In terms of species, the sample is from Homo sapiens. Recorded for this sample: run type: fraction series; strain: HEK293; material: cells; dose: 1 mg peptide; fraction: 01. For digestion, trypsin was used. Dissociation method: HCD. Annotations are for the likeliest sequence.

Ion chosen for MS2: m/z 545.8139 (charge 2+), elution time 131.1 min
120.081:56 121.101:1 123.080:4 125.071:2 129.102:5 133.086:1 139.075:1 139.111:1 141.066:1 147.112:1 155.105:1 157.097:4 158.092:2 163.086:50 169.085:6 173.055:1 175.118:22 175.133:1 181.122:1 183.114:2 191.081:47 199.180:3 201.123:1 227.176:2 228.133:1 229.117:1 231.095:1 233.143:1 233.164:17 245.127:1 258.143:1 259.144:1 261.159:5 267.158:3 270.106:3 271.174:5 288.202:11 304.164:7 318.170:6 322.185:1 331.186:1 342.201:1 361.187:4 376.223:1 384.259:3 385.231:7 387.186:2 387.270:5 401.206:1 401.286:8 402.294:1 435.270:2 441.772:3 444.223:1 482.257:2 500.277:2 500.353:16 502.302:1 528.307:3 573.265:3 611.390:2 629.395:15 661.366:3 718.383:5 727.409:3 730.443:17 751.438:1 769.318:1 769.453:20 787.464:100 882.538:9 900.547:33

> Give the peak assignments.
120.081  F immonium
158.092  y1-NH3
163.086  a1
175.118  y1
191.081  b1
199.180  int(LL-CO)
201.123  int(EV-CO)
227.176  int(LL)
229.117  int(EV)
231.095  int(TE)
271.174  y2-NH3
288.202  y2
304.164  b2
342.201  int(EVL)
361.187  b3
384.259  y3-NH3
385.231  y7-H2O^2+
387.186  int(GTEV)
401.286  y3
441.772  y8-H2O^2+
444.223  b4-H2O
500.353  y4
573.265  b5-H2O
611.390  y5-H2O
629.395  y5
730.443  y6
769.453  y7-H2O
787.464  y7
882.538  y8-H2O
900.547  y8

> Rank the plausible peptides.
[+43.0058]-FLGTEVLLR, probability 99%